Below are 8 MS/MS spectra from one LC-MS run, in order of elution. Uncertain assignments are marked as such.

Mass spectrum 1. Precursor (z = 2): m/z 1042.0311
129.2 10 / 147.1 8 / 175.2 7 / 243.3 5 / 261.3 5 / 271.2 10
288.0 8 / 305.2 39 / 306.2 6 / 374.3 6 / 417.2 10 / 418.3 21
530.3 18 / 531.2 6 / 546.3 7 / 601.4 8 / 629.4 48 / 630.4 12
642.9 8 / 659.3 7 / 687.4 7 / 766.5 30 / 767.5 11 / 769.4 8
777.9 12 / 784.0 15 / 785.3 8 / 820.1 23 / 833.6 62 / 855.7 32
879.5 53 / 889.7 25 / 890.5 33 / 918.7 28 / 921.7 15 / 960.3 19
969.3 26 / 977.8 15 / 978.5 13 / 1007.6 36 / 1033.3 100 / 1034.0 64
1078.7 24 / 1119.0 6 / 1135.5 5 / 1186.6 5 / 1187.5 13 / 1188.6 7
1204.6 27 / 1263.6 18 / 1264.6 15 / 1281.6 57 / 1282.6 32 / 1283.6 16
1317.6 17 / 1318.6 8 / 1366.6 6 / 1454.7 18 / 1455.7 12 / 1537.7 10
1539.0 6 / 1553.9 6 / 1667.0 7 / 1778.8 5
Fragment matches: y1 = 147.1, y3 = 305.2, y4 = 418.3, y5 = 546.3, y12 = 1204.6, y13 = 1317.6, y13^2+ = 659.3, y14 = 1454.7, y15 = 1553.9, y16 = 1667.0, b2 = 288.0, b3 = 417.2, b4 = 530.3, b5 = 629.4, b6 = 766.5, b7 = 879.5, b8 = 1007.6, b9 = 1078.7, b10 = 1135.5, b11 = 1263.6, b12 = 1366.6, b14 = 1537.7, b14^2+ = 769.4, b15^2+ = 833.6, b17^2+ = 918.7, y1-H2O = 129.2, y12-H2O = 1186.6, y12-NH3 = 1187.5, b2-NH3 = 271.2, a5 = 601.4, precursor-H2O^2+ = 1033.3, b4 isotope = 531.2, b5 isotope = 630.4, b6 isotope = 767.5, y12-NH3 isotope = 1188.6, b11 isotope = 1264.6, y13 isotope = 1318.6, y14 isotope = 1455.7
Best candidate: MREIVHIQAGQCGNQIGTK (prob. 0.90)

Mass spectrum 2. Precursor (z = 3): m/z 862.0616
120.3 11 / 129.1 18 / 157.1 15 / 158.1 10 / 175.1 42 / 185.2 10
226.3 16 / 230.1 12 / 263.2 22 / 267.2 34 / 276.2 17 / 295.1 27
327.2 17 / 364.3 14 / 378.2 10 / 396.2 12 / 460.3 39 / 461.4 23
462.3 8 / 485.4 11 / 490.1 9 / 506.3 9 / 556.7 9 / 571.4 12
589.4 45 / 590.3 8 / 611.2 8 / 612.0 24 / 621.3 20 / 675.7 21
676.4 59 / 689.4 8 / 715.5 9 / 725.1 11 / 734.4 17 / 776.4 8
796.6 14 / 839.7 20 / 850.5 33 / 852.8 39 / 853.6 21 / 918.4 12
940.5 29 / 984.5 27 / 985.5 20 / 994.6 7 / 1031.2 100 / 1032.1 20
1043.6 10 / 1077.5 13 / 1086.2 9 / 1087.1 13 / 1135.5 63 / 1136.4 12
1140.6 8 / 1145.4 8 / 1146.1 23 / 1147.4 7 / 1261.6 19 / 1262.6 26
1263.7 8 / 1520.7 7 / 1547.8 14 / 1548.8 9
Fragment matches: y1 = 175.1, y2 = 276.2, y6 = 734.4, y8 = 984.5, y13^2+ = 796.6, y17^2+ = 1031.2, y19^2+ = 1145.4, b2 = 295.1, b3 = 396.2, b9 = 1140.6, y1-H2O = 157.1, y18-H2O^2+ = 1086.2, b3-H2O = 378.2, b4-H2O = 506.3, a2 = 267.2, a7 = 850.5, y5 or b5 = 621.3, y8 isotope = 985.5
Best candidate: FFTQPEKDFCNDKSYISEETR (prob. 0.90)

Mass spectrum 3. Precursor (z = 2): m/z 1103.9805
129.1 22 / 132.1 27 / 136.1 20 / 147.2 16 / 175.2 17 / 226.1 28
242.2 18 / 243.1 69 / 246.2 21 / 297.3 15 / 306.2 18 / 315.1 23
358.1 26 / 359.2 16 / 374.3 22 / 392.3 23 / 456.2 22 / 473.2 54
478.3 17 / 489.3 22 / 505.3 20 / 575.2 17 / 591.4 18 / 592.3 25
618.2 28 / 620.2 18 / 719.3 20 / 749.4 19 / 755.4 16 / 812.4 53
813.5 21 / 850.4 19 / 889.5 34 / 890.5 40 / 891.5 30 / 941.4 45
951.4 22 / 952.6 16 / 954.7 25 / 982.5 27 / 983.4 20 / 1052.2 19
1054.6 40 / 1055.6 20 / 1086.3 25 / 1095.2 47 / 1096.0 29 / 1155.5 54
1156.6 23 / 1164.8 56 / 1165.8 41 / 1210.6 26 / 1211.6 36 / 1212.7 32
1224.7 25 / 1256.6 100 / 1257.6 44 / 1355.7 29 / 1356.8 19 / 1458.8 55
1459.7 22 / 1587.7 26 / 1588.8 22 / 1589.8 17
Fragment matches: y1 = 147.2, y2 = 246.2, y4 = 489.3, y5 = 618.2, y6 = 755.4, y7 = 812.4, y8 = 941.4, y9 = 1054.6, y10 = 1155.5, y11 = 1256.6, y12 = 1355.7, y13 = 1458.8, y14 = 1587.7, b2 = 243.1, b3 = 358.1, b4 = 473.2, b5 = 620.2, b6 = 749.4, b8 = 951.4, y1-H2O = 129.1, b2-NH3 = 226.1, b4-NH3 = 456.2, a5 = 592.3, precursor-H2O^2+ = 1095.2, y7 isotope = 813.5, b8 isotope = 952.6, y9 isotope = 1055.6, y10 isotope = 1156.6, y11 isotope = 1257.6, y12 isotope = 1356.8, y13 isotope = 1459.7, y14 isotope = 1588.8
Best candidate: NQDDFECVTTLEGHENEVK (prob. 0.90)

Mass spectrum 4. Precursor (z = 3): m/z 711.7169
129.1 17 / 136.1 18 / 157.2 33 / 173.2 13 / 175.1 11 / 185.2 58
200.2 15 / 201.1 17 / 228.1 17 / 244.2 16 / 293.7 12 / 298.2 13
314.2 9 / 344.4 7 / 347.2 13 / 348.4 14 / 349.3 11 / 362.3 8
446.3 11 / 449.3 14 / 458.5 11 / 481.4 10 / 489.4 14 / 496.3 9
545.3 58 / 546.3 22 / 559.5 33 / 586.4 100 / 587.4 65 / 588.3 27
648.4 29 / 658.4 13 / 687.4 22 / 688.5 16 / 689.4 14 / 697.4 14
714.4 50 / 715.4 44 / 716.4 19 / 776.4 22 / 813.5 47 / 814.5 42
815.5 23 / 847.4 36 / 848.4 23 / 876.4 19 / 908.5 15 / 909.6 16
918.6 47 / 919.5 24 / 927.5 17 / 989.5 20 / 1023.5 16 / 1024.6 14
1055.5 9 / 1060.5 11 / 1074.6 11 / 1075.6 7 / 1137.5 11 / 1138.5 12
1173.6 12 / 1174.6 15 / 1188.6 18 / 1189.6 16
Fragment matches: y4 = 362.3, y5 = 449.3, y7 = 648.4, y8 = 776.4, y9 = 847.4, y12 = 1174.6, y18^2+ = 918.6, b2 = 185.2, b3 = 298.2, b10 = 1074.6, b11 = 1173.6, y1-H2O = 129.1, y4-H2O = 344.4, a2 = 157.2, immonium Y = 136.1, y9 isotope = 848.4, b10 isotope = 1075.6
Best candidate: AILPCIKGYDVIAQAQSGTGK (prob. 0.45) or AIIPCIKGYDVIAQAQSGTGK (prob. 0.45)

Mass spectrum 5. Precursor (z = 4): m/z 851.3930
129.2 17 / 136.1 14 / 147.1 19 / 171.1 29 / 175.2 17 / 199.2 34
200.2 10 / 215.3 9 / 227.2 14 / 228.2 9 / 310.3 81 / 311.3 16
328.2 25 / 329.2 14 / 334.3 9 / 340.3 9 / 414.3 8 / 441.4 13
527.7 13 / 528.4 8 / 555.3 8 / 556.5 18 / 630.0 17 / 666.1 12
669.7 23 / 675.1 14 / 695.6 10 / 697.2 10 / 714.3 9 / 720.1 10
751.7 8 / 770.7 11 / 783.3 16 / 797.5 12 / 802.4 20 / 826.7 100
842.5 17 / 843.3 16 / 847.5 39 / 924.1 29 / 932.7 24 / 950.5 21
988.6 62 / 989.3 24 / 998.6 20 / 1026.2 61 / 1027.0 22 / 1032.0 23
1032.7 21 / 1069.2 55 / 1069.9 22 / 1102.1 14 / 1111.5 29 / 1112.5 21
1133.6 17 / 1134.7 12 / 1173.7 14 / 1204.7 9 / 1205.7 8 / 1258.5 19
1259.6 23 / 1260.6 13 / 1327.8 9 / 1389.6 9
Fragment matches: y1 = 147.1, y2 = 310.3, y6 = 714.3, y7 = 842.5, y10 = 1111.5, y10^2+ = 556.5, y11 = 1258.5, y11^2+ = 630.0, y12 = 1389.6, y14^2+ = 802.4, y16^2+ = 932.7, y25^3+ = 988.6, y26^3+ = 1026.2, y27^3+ = 1069.2, b2 = 199.2, b3 = 328.2, b4 = 441.4, b5 = 555.3, b7 = 783.3, b12^2+ = 720.1, b13^2+ = 770.7, y1-H2O = 129.2, b17-H2O^2+ = 998.6, a2 = 171.1, immonium Y = 136.1, y10 isotope = 1112.5
Best candidate: TPELNLDQFHDKTPYTIMFGPDKCGEDYK (prob. 0.90)

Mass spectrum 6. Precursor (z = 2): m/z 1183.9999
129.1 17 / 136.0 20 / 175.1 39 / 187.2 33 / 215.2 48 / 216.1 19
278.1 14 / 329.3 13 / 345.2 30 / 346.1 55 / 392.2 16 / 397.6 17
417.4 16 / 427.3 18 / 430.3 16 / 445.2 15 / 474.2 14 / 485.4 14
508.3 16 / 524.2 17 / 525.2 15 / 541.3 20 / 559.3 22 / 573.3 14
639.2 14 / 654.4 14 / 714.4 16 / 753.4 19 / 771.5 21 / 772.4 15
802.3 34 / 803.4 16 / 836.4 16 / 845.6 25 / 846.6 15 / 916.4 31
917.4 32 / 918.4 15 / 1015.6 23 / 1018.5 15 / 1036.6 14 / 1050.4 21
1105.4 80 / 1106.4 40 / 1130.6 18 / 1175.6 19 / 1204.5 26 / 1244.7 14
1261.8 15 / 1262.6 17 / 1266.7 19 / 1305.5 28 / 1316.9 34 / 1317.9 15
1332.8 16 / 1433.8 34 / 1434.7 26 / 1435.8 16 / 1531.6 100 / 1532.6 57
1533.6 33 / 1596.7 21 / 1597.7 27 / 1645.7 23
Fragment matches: y1 = 175.1, y4 = 524.2, y5 = 639.2, y6 = 802.3, y7 = 917.4, y8 = 1018.5, y9 = 1105.4, y10 = 1204.5, y11 = 1305.5, y13 = 1531.6, y14 = 1645.7, b2 = 215.2, b3 = 346.1, b4 = 445.2, b5 = 559.3, b7 = 836.4, b11 = 1262.6, b4-H2O = 427.3, b5-H2O = 541.3, b8-NH3 = 916.4, a2 = 187.2, a4 = 417.4, immonium Y = 136.0, y6 isotope = 803.4, y7 isotope = 918.4, y9 isotope = 1106.4, y13 isotope = 1532.6
Best candidate: TIMVNYNPETVSTDYDMCDR (prob. 0.90)

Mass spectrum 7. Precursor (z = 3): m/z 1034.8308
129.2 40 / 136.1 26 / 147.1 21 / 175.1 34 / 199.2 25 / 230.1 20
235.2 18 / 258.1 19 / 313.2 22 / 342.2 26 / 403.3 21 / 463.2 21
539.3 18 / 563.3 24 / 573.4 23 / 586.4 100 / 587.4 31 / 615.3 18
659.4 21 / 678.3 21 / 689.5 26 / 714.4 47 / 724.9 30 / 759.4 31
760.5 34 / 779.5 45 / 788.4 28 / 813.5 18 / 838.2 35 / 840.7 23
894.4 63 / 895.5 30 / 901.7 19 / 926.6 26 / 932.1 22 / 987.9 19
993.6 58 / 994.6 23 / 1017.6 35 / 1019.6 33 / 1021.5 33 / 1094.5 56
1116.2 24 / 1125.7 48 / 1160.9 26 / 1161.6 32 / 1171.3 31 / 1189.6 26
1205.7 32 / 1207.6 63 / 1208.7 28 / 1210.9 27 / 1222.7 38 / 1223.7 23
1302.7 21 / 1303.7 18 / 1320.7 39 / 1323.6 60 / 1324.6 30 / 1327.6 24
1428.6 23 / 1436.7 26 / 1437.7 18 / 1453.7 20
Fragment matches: y1 = 147.1, y5 = 563.3, y6 = 678.3, y8 = 894.4, y9 = 993.6, y10 = 1094.5, y11 = 1222.7, y12 = 1323.6, y13 = 1436.7, y22^2+ = 1171.3, b8 = 1019.6, b10 = 1207.6, b11 = 1320.7, b12^2+ = 689.5, b13^2+ = 724.9, b14^2+ = 760.5, y1-H2O = 129.2, b10-H2O = 1189.6, b11-H2O = 1302.7, b17-H2O^2+ = 932.1, immonium Y = 136.1, y8 isotope = 895.5, y9 isotope = 994.6, b10 isotope = 1208.7, y11 isotope = 1223.7, b11-H2O isotope = 1303.7, y12 isotope = 1324.6, y13 isotope = 1437.7
Best candidate: GQFHEYQESTIGAAFLTQTVCLDDTTVK (prob. 0.90)

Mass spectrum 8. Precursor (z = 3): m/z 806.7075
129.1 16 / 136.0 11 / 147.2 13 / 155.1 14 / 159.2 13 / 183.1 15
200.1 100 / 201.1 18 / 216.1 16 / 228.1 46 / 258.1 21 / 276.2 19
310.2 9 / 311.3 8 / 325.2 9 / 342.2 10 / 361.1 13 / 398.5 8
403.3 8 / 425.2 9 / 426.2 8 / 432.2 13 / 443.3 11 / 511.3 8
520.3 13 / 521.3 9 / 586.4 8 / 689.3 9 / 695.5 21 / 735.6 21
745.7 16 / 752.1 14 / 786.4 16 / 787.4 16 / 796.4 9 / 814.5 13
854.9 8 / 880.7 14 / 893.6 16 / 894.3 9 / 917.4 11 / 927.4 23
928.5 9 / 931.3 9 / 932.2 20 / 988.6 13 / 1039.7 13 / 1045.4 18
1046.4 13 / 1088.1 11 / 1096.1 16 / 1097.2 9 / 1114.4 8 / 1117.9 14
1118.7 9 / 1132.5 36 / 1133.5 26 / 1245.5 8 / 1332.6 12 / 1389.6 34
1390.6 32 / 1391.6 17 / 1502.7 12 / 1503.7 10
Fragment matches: y1 = 147.2, y2 = 276.2, y4 = 520.3, y6 = 786.4, y7 = 917.4, y9 = 1045.4, y10 = 1132.5, y11 = 1245.5, y12 = 1332.6, y13 = 1389.6, y13^2+ = 695.5, y14 = 1502.7, y14^2+ = 752.1, y16^2+ = 880.7, y17^2+ = 932.2, y18^2+ = 988.6, y20^2+ = 1096.1, b2 = 228.1, b3 = 342.2, b4 = 443.3, y1-H2O = 129.1, y2-H2O = 258.1, b4-H2O = 425.2, a2 = 200.1, y5^2+ or b3-NH3 = 325.2, immonium W = 159.2, y9 isotope = 1046.4, y10 isotope = 1133.5, y13 isotope = 1390.6, y14 isotope = 1503.7
Best candidate: NLNTLCWAIGSISGAMHEEDEK (prob. 0.90)

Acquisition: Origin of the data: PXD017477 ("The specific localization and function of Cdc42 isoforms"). Taxonomy: Homo sapiens. Sample details: strain: HEK; material: cell lysate; extract: GFP-Trap immunoprecipitation, on-bead trypsin/LysC digest; time: 2 days after transfection. Proteins were subjected to digestion with trypsin. Run on Orbitrap Fusion, fragmented with HCD. Fragment masses are of low resolution, good to about 0.5 m/z.